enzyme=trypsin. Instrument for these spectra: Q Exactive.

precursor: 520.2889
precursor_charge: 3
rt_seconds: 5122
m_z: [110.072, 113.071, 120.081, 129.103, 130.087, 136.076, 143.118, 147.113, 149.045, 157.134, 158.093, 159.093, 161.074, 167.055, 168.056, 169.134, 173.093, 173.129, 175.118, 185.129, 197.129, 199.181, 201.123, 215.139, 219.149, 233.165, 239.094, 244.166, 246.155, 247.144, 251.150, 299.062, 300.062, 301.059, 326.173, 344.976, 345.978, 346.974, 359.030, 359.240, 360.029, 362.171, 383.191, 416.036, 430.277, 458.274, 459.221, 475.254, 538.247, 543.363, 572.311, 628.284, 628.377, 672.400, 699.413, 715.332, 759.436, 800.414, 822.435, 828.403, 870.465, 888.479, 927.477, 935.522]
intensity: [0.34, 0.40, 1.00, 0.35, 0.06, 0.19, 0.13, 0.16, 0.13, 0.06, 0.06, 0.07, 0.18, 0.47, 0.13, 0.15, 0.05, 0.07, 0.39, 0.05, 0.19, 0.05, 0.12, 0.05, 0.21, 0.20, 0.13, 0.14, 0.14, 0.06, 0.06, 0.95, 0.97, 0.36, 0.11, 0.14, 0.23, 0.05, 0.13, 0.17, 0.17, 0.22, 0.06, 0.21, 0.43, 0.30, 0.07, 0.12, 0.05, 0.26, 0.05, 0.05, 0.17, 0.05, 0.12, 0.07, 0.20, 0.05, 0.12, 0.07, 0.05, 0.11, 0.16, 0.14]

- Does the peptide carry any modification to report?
  No modifications to list.

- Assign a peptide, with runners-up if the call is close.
  * FVDLPVESELAIAR (prob. 0.99)

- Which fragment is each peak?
  120.081 (imm(F)), 158.093 (y1-NH3), 175.118 (y1), 219.149 (a2), 246.155 (y2), 247.144 (b2), 326.173 (internal DLP), 359.240 (y3), 362.171 (b3), 430.277 (y4), 475.254 (b4), 543.363 (y5), 572.311 (b5), 672.400 (y6), 759.436 (y7), 800.414 (b7), 870.465 (y8-H2O), 888.479 (y8)